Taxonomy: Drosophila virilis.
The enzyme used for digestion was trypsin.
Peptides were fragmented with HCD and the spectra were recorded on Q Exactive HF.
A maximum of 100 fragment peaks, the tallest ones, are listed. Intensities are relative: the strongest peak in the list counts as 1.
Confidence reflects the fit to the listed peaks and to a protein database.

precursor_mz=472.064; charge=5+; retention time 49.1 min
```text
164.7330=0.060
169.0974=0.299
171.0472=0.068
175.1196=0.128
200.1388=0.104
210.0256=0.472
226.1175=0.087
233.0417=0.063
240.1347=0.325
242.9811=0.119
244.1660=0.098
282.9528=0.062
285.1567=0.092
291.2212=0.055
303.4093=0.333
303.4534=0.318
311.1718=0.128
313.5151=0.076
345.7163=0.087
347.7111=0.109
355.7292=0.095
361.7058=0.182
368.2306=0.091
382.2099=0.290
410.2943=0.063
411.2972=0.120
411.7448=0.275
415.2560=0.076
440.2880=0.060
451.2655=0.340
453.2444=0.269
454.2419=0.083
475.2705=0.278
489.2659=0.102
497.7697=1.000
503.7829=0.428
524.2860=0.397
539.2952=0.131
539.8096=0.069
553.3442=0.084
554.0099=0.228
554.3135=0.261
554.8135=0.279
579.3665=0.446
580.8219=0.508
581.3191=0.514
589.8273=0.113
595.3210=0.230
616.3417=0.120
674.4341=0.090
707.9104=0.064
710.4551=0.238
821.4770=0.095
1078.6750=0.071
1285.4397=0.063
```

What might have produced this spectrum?
IFRPAHVQGATAIGDDKKLYR
Estimated confidence: 99%

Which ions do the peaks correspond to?
497.7697 is y8²⁺, 581.3191 is b11-NH3²⁺, 580.8219 is b11-H2O²⁺, 579.3665 is y4, 503.7829 is b9²⁺, 451.2655 is y3, 169.0974 is PA internal, 554.8135 is y9²⁺ 13C, 475.2705 is b8²⁺, 411.7448 is y6²⁺, 554.3135 is y9²⁺, 361.7058 is b6²⁺, 539.2952 is b10²⁺, 175.1196 is y1, 616.3417 is b12-H2O²⁺, 589.8273 is b11²⁺, 489.2659 is y8-NH3²⁺, 821.4770 is b7, 285.1567 is VQG internal, 345.7163 is y5-NH3²⁺